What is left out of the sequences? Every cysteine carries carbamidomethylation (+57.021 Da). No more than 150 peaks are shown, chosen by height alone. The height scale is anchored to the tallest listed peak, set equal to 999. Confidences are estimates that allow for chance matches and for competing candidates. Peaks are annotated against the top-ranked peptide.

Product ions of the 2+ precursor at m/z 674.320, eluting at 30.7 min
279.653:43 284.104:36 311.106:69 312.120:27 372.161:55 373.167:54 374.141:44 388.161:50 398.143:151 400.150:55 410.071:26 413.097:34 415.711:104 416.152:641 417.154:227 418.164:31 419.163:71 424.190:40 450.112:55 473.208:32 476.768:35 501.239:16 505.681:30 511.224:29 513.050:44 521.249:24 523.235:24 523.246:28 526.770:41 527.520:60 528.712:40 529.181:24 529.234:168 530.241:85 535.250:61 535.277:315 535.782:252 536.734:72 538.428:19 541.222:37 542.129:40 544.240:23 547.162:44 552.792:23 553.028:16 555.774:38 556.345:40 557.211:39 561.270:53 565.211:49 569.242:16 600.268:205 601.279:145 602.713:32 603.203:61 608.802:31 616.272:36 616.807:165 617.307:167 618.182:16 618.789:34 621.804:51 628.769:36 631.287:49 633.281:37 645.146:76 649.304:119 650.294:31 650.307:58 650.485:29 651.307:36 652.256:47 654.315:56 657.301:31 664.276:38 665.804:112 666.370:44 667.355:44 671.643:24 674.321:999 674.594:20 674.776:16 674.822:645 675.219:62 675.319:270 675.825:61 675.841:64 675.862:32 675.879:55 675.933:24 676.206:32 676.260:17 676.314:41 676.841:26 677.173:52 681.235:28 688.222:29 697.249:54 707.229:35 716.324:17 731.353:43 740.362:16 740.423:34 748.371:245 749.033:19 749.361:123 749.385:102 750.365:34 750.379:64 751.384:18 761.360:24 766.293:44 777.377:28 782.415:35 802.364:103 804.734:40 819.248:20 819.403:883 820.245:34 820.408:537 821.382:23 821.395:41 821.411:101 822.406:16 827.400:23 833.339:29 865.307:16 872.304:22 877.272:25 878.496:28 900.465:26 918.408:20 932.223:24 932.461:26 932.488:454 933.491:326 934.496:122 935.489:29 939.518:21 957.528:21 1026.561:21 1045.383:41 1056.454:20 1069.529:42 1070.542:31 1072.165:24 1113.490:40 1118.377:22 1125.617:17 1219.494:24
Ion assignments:
388.161: a3
398.143: b3-H2O
416.152: b3
417.154: b3 13C
501.239: a4
511.224: b4-H2O
521.249: y4
526.770: y9-NH3²⁺
529.234: b4
530.241: b4 13C
535.277: y9²⁺
535.782: y9²⁺ 13C
536.734: b9²⁺
600.268: b5
616.807: y10²⁺
617.307: y10²⁺ 13C
631.287: y5-H2O
649.304: y5
650.307: y5 13C
651.307: y5 13C2
665.804: precursor-NH3²⁺
674.321: precursor²⁺
674.822: precursor²⁺ 13C
675.319: precursor²⁺ 13C2
675.825: precursor²⁺ 13C3
731.353: y6-NH3
748.371: y6
819.403: y7
820.408: y7 13C
821.411: y7 13C2
827.400: b7
932.488: y8
933.491: y8 13C
934.496: y8 13C2
Suggested sequence: DYHIAVQNMTR [99%]
Elemental formula: C57H90N18O18S
Cleavages seen: 8 of 10
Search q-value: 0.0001
Cleavage: one end was not made by the enzyme
Order taken from the database: N8-M9, T10-R11

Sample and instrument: The peptides come from proteins digested with trypsin. Run on timsTOF Pro.